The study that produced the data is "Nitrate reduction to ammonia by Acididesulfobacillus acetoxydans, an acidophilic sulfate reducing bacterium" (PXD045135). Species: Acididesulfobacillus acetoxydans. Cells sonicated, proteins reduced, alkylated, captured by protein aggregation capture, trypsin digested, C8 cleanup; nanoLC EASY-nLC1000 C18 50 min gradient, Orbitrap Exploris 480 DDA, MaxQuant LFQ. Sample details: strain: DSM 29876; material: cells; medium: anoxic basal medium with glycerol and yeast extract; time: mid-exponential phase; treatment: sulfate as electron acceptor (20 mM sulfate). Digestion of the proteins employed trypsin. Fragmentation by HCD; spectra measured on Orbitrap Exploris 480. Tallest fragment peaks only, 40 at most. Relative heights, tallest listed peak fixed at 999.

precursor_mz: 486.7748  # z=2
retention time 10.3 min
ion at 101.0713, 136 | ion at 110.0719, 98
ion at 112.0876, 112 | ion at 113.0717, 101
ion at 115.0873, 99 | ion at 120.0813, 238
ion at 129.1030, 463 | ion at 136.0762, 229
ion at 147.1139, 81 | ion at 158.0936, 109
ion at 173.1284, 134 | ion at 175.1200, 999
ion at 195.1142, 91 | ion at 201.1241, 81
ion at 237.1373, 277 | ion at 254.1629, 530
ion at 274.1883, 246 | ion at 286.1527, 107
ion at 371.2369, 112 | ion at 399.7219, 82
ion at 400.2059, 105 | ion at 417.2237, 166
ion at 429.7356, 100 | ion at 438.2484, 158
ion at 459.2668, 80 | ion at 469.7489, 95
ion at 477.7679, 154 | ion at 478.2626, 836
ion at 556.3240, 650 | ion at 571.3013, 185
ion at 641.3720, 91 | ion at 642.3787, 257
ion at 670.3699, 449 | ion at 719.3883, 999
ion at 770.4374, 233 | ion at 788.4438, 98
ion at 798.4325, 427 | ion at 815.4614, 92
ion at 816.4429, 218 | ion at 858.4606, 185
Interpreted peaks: y1 +R 175.1200, y4 +GVQ 459.2668, y5 +P 556.3240, y6 +Y 719.3883, y7^2 +R 438.2484, b2 +PR 254.1629, b3 +Y 417.2237, b5 +PG 571.3013, b5^2 286.1527, b6 +V 670.3699, b7 +Q 798.4325, b7^2 399.7219, y1-NH3 158.0936, y7-NH3 858.4606, y7-NH3^2 429.7356, b2-NH3 237.1373, a6 642.3787, a7 770.4374, precursor-H2O^2 477.7679, precursor-NH3^2 478.2626, imm Q 101.0713, imm R-NH3 112.0876, imm Y 136.0762
Candidate peptides:
#1 PRYPGVQR	0.99
Calculated monoisotopic mass: 971.5301 Da
Precursor mass error: +5.1 ppm
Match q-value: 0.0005
From protein: Phenylalanine--tRNA ligase beta subunit (pheT, A0A8S0WEA0)
Location: 709-716
Residues whose order the peaks leave open: none